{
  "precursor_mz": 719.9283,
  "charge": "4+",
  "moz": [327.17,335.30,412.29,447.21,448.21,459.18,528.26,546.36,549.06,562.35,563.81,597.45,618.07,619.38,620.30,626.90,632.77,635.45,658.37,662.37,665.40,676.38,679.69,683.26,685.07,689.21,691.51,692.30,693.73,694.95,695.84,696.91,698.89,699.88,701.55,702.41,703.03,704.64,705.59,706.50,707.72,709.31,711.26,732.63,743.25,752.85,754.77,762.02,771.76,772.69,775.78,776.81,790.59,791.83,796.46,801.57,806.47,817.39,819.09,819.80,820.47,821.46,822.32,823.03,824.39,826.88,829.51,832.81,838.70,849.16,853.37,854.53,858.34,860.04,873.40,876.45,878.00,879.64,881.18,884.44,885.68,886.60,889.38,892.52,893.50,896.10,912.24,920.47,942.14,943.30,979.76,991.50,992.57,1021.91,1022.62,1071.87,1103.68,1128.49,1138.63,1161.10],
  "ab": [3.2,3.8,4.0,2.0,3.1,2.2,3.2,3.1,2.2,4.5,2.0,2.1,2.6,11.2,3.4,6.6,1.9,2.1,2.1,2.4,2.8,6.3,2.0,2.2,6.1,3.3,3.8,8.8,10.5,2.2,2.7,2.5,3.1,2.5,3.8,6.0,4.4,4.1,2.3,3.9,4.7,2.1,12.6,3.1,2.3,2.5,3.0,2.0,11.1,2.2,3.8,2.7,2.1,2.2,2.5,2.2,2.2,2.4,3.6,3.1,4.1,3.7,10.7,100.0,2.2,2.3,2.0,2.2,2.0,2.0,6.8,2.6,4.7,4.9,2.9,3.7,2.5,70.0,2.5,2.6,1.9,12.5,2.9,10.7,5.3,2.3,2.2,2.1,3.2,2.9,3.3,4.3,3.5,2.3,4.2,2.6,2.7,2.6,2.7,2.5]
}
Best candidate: LKGIPILVGLLDHPKKEVHLGAC(+57.02)GALK [confident, 98%]
Modified residues: carbamidomethylation on C23 | Monoisotopic mass: 2875.6834 Da | Mass error: +0.2 ppm | Explained intensity: 35% | Bonds covered: 4 of 26 | Source protein: Catenin delta-1 (Ctnnd1, P30999) | Location: 407-433 | Taxon: Mus musculus | Order not shown by the fragments: L1-K2, G3-I4, P5-D12, H13-G21, A22-K27
What each peak is: 619.38 y6 | 823.03 y15++ | 879.64 y25+++ | 412.29 b4 | 620.30 y6 isotope

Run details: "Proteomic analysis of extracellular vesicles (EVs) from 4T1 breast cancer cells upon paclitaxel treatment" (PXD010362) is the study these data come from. Sample species: Mus musculus. Conditions of this sample: strain: 4T1; material: extracellular vesicles; treatment: vehicle (cremophor); time: 72 h; medium: EV-depleted medium with 5% FBS. Instrument = LTQ Orbitrap Elite. Fragment masses are of low resolution, good to about 0.5 m/z.